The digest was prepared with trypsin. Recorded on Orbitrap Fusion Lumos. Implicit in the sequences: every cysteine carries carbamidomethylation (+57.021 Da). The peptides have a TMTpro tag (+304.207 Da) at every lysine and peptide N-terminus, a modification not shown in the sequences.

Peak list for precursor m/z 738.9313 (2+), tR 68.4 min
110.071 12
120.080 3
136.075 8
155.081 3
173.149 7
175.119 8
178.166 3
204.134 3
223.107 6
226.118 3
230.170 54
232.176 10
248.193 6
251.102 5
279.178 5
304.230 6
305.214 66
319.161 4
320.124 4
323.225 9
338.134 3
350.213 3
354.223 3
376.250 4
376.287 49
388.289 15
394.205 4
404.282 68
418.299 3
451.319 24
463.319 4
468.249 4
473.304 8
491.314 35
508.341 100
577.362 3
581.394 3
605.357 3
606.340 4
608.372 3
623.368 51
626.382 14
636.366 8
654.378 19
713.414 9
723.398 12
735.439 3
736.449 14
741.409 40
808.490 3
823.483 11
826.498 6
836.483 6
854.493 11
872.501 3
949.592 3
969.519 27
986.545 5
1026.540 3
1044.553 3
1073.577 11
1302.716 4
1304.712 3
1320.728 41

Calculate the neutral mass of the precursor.
Result 1475.848 Da; calc: (m/z − 1.00728) × 2.

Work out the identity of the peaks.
{"508.341": "y2", "404.282": "b1", "305.214": "intact tag", "623.368": "y3", "376.287": "a1", "741.409": "b4", "491.314": "b2", "969.519": "b6", "451.319": "y1", "654.378": "b3", "626.382": "a3", "736.449": "y4", "723.398": "b4-H2O", "823.483": "y5", "1073.577": "y7", "854.493": "b5", "713.414": "a4", "136.075": "imm Y", "636.366": "b3-H2O", "473.304": "b2-H2O", "836.483": "b5-H2O", "826.498": "a5", "223.107": "SY-CO internal", "251.102": "SY internal", "986.545": "y6", "320.124": "SYS-H2O internal", "606.340": "y3-NH3", "463.319": "a2", "338.134": "SYS internal", "605.357": "y3-H2O", "1026.540": "b7"}

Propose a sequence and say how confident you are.
VSYSLN[Deamidated]GK (confidence 99%)